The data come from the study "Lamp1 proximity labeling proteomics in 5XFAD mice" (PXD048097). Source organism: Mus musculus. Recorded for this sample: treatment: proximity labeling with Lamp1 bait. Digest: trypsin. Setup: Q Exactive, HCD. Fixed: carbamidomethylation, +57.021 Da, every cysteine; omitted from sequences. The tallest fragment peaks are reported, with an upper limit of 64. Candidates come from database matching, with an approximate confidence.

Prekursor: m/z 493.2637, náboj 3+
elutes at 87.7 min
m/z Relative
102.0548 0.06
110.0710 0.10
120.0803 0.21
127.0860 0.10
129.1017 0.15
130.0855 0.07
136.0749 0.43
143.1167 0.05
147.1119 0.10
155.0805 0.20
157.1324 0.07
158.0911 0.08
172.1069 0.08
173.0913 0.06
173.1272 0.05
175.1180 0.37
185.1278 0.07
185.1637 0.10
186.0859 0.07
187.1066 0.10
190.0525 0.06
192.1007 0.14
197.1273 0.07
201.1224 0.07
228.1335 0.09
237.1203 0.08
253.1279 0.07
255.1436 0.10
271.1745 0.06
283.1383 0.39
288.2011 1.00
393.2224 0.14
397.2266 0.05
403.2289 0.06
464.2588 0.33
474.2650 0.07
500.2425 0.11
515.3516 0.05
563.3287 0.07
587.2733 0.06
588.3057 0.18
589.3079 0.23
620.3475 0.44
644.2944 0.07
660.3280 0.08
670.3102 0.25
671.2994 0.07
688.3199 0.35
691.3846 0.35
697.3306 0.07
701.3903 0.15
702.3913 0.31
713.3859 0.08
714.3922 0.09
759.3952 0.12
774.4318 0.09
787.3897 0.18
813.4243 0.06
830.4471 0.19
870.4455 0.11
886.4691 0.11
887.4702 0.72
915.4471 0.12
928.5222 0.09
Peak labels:
120.0803: imm F
127.0860: b2-NH3^2+
158.0911: y1-NH3
175.1180: y1
228.1335: VAG internal
393.2224: y3
464.2588: y4
500.2425: b4
563.3287: y5
587.2733: b5
620.3475: y6
660.3280: a6
670.3102: b6-H2O
671.2994: b6-NH3
688.3199: b6
691.3846: y7
759.3952: a7
787.3897: b7
915.4471: b9
Putative peptide: RLDDSTVAGVAFAR
Probability: 99%
Close rivals: nothing close
Modifications: none; Formula: C63H104N20O21; Calculated monoisotopic mass: 1476.7685 Da; Precursor error: +0.5 ppm; Matched intensity: 35%; Bond coverage: 9 of 13; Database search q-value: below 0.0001; Organism: Mus musculus; Measured neutral mass: 1476.769 Da